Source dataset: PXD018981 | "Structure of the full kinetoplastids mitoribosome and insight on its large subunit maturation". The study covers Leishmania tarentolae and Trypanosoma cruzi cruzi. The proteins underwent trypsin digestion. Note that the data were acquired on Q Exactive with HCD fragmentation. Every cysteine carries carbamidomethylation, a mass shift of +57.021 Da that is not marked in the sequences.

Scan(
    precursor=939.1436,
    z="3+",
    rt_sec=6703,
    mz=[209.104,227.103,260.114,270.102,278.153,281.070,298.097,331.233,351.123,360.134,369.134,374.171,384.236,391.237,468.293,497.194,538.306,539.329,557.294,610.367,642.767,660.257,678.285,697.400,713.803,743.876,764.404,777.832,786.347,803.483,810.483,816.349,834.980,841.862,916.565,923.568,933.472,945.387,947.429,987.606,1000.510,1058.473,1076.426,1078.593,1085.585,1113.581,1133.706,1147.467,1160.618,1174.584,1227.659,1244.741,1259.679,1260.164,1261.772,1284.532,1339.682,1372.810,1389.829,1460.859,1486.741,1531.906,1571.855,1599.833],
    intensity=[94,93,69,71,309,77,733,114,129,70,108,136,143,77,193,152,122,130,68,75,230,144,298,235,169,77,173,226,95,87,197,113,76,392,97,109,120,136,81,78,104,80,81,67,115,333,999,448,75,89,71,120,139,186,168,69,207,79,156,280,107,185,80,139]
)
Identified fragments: 209.10: AH internal, 270.10: a2, 298.10: b2, 331.23: y3, 351.12: b3-H2O, 360.13: CAQ internal, 369.13: b3, 468.29: y4, 497.19: b4, 539.33: y5, 610.37: y6, 642.77: b11 2+, 660.26: b5, 678.29: b12 2+, 697.40: y7, 713.80: b13 2+, 777.83: b14 2+, 810.48: y8, 816.35: b7, 834.98: y16 2+, 841.86: b15 2+, 923.57: y9, 933.47: parent-NH3 3+, 945.39: b8, 1076.43: b9, 1078.59: y21 2+, 1133.71: y11, 1147.47: b10, 1244.74: y12-NH3, 1259.68: y24 2+, 1261.77: y12, 1284.53: b11, 1339.68: y25 2+, 1389.83: y13, 1460.86: y14, 1531.91: y15
Peptide: HCAQYGVEMAHAAQQPLLLSAAHLAK - 0.99
Modified residues: only the fixed ones
Elemental formula: C123H195N37O35S2
Calculated mass: 2814.4058 Da
Explained intensity: 69%
Measured neutral mass: 2814.409 Da